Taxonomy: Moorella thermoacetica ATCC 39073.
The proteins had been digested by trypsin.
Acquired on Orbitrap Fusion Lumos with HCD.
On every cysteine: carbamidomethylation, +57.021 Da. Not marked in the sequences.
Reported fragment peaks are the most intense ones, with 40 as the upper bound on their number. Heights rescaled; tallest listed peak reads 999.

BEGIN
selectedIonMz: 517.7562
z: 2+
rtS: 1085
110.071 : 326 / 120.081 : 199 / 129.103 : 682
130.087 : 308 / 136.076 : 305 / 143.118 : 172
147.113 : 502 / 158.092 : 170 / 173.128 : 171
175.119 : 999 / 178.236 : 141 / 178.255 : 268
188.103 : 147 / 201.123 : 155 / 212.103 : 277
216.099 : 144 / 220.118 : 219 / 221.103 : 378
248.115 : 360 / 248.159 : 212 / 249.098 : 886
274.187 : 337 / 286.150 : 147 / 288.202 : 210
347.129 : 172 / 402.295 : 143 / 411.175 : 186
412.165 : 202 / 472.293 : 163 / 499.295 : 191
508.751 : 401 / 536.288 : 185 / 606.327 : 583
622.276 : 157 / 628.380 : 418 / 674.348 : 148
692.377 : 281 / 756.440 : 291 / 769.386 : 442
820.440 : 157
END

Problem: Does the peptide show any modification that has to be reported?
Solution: No modification to report.

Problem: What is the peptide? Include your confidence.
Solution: QHYPNFTK
Probability correct: 99%
Other possibilities: none found

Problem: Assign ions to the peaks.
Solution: 110.071 imm. H | 120.081 imm. F | 129.103 y1-H2O | 130.087 y1-NH3 | 136.076 imm. Y | 147.113 y1 | 212.103 PN internal | 248.115 b2-H2O | 248.159 y2 | 249.098 b2-NH3 | 411.175 b3-H2O | 412.165 b3-NH3 | 508.751 precursor-H2O(2+) | 606.327 y5 | 622.276 b5-H2O | 769.386 y6

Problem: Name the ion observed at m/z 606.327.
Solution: Assignment for m/z 606.327: y5, i.e. the last 5 residues (PNFTK), charge 1+.

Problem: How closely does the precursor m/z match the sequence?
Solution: Using the theoretical m/z of 517.7563, one obtains an error of -0.3 ppm.